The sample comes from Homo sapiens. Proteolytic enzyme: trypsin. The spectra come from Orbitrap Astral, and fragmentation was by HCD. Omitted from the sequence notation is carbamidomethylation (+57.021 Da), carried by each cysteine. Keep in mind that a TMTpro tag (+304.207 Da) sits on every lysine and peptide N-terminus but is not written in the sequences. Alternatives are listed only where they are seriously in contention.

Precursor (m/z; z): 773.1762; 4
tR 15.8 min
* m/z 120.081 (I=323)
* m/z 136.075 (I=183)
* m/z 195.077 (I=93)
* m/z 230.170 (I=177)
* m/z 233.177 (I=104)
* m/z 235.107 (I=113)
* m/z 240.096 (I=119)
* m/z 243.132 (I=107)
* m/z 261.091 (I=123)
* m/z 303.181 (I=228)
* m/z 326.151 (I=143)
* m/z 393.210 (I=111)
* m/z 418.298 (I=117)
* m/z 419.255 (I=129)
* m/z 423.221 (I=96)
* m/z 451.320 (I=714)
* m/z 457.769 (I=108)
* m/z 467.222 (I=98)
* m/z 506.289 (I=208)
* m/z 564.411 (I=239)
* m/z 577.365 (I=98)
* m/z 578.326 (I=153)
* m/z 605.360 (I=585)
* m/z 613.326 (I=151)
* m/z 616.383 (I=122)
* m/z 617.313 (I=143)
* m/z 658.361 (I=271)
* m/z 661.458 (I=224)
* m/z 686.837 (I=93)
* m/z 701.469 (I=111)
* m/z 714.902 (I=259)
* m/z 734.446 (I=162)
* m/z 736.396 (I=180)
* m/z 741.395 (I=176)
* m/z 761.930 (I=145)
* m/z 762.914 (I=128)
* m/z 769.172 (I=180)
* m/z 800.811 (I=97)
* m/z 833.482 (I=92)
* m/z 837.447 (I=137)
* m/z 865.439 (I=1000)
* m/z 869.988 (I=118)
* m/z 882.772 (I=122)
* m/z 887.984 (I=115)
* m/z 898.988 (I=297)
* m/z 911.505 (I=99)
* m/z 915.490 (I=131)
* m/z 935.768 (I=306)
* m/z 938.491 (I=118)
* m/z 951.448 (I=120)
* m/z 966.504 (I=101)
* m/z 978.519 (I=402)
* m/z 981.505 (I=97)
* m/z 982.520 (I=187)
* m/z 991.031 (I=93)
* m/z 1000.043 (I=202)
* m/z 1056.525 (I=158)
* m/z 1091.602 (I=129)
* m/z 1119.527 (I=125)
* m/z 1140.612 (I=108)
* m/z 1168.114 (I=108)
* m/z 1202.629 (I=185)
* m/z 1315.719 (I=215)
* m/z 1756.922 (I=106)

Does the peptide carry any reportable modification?
No reportable modification.

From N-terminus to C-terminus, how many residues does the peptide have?
Residue count: 22.

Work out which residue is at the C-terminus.
K, that is, lysine.

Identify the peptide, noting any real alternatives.
1) NSVMELIANGTLNILEEENHIK (99%)

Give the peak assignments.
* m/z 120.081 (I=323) [?]
* m/z 136.075 (I=183) [?]
* m/z 195.077 (I=93) [?]
* m/z 230.170 (I=177) [?]
* m/z 233.177 (I=104) [?]
* m/z 235.107 (I=113) [?]
* m/z 240.096 (I=119) [?]
* m/z 243.132 (I=107) [internal-EL]
* m/z 261.091 (I=123) [internal-ME]
* m/z 303.181 (I=228) [?]
* m/z 326.151 (I=143) [?]
* m/z 393.210 (I=111) [?]
* m/z 418.298 (I=117) [?]
* m/z 419.255 (I=129) [b(1)]
* m/z 423.221 (I=96) [?]
* m/z 451.320 (I=714) [y(1)]
* m/z 457.769 (I=108) [?]
* m/z 467.222 (I=98) [?]
* m/z 506.289 (I=208) [b(2)]
* m/z 564.411 (I=239) [y(2)]
* m/z 577.365 (I=98) [a(3)]
* m/z 578.326 (I=153) [?]
* m/z 605.360 (I=585) [b(3)]
* m/z 613.326 (I=151) [?]
* m/z 616.383 (I=122) [?]
* m/z 617.313 (I=143) [?]
* m/z 658.361 (I=271) [y(8)^2]
* m/z 661.458 (I=224) [?]
* m/z 686.837 (I=93) [?]
* m/z 701.469 (I=111) [y(3)]
* m/z 714.902 (I=259) [y(9)^2]
* m/z 734.446 (I=162) [?]
* m/z 736.396 (I=180) [b(4)]
* m/z 741.395 (I=176) [?]
* m/z 761.930 (I=145) [?]
* m/z 762.914 (I=128) [y(10)-H2O^2]
* m/z 769.172 (I=180) [?]
* m/z 800.811 (I=97) [?]
* m/z 833.482 (I=92) [?]
* m/z 837.447 (I=137) [a(5)]
* m/z 865.439 (I=1000) [b(5)]
* m/z 869.988 (I=118) [y(12)-H2O^2]
* m/z 882.772 (I=122) [?]
* m/z 887.984 (I=115) [?]
* m/z 898.988 (I=297) [y(13)-NH3^2]
* m/z 911.505 (I=99) [?]
* m/z 915.490 (I=131) [?]
* m/z 935.768 (I=306) [?]
* m/z 938.491 (I=118) [?]
* m/z 951.448 (I=120) [?]
* m/z 966.504 (I=101) [?]
* m/z 978.519 (I=402) [b(6)]
* m/z 981.505 (I=97) [?]
* m/z 982.520 (I=187) [?]
* m/z 991.031 (I=93) [y(15)-H2O^2]
* m/z 1000.043 (I=202) [y(15)^2]
* m/z 1056.525 (I=158) [?]
* m/z 1091.602 (I=129) [b(7)]
* m/z 1119.527 (I=125) [?]
* m/z 1140.612 (I=108) [?]
* m/z 1168.114 (I=108) [?]
* m/z 1202.629 (I=185) [y(7)]
* m/z 1315.719 (I=215) [y(8)]
* m/z 1756.922 (I=106) [?]

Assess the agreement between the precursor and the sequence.
Against the calculated m/z of 773.1754, the error is +1.1 ppm.